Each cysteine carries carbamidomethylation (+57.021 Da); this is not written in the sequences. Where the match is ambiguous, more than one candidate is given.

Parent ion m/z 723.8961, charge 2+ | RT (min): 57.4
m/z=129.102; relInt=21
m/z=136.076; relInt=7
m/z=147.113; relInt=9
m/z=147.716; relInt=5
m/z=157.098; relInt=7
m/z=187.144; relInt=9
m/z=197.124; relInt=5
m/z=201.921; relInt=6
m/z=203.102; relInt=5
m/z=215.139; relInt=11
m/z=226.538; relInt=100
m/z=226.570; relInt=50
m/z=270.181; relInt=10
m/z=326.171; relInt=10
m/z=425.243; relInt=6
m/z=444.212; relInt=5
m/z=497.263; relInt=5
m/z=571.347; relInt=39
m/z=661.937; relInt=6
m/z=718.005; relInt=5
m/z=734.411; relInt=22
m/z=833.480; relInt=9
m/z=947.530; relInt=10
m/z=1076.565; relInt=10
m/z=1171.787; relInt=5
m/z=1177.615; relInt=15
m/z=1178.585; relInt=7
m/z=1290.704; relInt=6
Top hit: GVITENVYPEVVK
Confidence: 99%
Chemical formula: C66H107N15O21
Monoisotopic mass: 1445.7766 Da
Explained intensity: 51%
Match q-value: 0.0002
Measured neutral mass: 1445.778 Da
Order taken from the database: G1-V2, P9-V12
Ion assignments: y_1 (147.113); y_5 (571.347); y_6 (734.411); y_7 (833.480); y_8 (947.530); y_9 (1076.565); y_10 (1177.615); y_11 (1290.704); b_2 (157.098); b_3 (270.181); a_2 (129.102); int(IT-28) (187.144); int(IT) (215.139); int(PEV) (326.171); int(PEVV) (425.243); int(TENV) (444.212); imm Y (136.076)

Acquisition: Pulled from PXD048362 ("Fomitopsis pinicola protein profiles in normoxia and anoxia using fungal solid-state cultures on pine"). The sample comes from Fomitopsis pinicola. Proteins were subjected to digestion with trypsin. MS/MS acquired on Orbitrap Exploris 480.